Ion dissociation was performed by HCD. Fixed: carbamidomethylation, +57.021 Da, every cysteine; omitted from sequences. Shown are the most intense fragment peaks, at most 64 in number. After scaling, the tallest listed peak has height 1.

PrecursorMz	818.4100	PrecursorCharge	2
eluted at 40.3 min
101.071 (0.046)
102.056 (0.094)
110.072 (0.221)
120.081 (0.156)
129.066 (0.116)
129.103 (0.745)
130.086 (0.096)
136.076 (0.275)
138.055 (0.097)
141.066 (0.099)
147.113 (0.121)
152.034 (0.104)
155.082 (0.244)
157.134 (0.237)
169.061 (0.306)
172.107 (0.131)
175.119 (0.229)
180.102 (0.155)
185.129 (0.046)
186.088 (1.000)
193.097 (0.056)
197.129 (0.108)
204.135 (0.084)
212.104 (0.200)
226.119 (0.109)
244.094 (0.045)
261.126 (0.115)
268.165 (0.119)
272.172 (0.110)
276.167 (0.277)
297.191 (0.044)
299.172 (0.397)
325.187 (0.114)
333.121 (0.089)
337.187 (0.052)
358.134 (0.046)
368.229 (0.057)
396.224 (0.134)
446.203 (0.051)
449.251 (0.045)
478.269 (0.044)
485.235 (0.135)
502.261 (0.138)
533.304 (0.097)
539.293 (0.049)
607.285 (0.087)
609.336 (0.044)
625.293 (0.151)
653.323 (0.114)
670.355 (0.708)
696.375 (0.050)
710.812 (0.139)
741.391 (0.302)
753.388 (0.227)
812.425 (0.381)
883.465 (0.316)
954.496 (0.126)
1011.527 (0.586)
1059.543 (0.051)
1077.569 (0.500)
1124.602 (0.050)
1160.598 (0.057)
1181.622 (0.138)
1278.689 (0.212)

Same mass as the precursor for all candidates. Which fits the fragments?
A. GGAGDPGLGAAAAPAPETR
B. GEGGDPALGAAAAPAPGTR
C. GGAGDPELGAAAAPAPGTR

Chosen: A (GGAGDPGLGAAAAPAPETR). Matched b and y ions: 15 for A, 3 for B and 6 for C.

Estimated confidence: 0.99
Assigned peaks: 101.07 is internal-GA-CO, 102.06 is Imm-E, 129.07 is internal-GA, 155.08 is internal-PG, 175.12 is y1, 186.09 is b3, 244.09 is internal-AGD, 268.17 is internal-PGL, 276.17 is y2, 299.17 is internal-GLGA, 325.19 is internal-PGLG, 337.19 is internal-APAP, 358.13 is b5, 396.22 is internal-PGLGA, 485.24 is y4-NH3, 502.26 is y4, 607.29 is b8-H2O, 625.29 is b8, 653.32 is y6-NH3, 670.36 is y6, 741.39 is y7, 812.43 is y8, 883.47 is y9, 954.50 is y10, 1011.53 is y11, 1124.60 is y12, 1181.62 is y13, 1278.69 is y14